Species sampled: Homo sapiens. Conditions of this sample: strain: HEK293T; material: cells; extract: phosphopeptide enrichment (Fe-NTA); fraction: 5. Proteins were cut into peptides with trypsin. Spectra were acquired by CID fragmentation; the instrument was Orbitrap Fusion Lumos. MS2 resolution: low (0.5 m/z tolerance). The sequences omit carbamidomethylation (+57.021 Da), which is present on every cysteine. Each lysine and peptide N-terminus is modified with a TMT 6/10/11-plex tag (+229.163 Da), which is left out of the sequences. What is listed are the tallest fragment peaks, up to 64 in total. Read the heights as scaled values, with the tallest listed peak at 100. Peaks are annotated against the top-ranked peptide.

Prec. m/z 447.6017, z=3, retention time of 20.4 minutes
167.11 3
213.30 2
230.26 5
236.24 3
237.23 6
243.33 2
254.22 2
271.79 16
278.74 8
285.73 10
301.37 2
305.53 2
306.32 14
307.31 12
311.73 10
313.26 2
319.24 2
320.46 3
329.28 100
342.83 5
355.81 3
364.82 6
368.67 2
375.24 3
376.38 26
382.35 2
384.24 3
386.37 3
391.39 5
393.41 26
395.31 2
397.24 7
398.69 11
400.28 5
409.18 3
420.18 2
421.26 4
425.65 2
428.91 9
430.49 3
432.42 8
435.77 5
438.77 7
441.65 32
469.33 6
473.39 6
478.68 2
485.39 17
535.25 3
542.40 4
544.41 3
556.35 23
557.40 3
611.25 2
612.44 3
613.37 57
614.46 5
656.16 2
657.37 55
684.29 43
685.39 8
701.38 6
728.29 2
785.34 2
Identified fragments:
mz,ion
271.79,y3++
278.74,b4++
329.28,y4++
364.82,y5++
376.38,y1
386.37,a2
393.41,y6++
428.91,y7++
441.65,precursor-H2O+++
473.39,y2
485.39,b3
542.40,y3
556.35,b4
557.40,b4 M+1
613.37,b5
614.46,b5 M+1
657.37,y4
684.29,b6
685.39,b6 M+1
728.29,y5
785.34,y6
Assignment: ALAAGADS(-18.01)PK
Estimated confidence: very likely, 90%
Other candidates: nothing close
Mods: dehydration on S8; Formula: C54[13C]8H103N13[15N]2O17; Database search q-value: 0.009; Source protein: TBC1 domain family member 10B (TBC1D10B, Q4KMP7); Position in protein: 125-134